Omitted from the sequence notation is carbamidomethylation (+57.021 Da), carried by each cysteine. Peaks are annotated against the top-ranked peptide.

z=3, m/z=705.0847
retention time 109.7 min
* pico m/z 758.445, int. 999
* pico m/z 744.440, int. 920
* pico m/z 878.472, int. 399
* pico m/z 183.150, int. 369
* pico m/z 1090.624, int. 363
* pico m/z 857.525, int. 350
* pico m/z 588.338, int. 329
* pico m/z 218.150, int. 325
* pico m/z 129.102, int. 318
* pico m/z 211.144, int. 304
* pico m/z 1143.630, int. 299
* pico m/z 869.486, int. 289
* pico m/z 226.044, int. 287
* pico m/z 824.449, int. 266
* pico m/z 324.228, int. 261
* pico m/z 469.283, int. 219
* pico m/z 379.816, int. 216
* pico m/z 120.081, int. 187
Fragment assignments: 758.445 is y8; 744.440 is b7; 857.525 is b8; 588.338 is y6; 218.150 is y2; 129.102 is y1-H2O; 1143.630 is y12; 869.486 is y9-NH3; 120.081 is imm. F
Sequence: KLFAANVLISGLQGLGAEIAK (high, 90%)
Mods: none; Calculated monoisotopic mass: 2112.2307 Da; Precursor mass error: +0.8 ppm; Protein: E1 ubiquitin-activating enzyme (LOC101253520, A0A3Q7I083); Organism: Solanum lycopersicum; Residues the ladder does not order: K1-V7, S10-Q13, G14-L15, G16-I19, A20-K21

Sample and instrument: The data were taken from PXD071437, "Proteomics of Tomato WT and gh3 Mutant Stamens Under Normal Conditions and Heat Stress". Taxonomy: Solanum lycopersicum. Experimental condition: strain: Micro-Tom; material: stamens from 10 mm floral buds. Proteins were cut into peptides with trypsin. Mass spectrometer used: Q Exactive.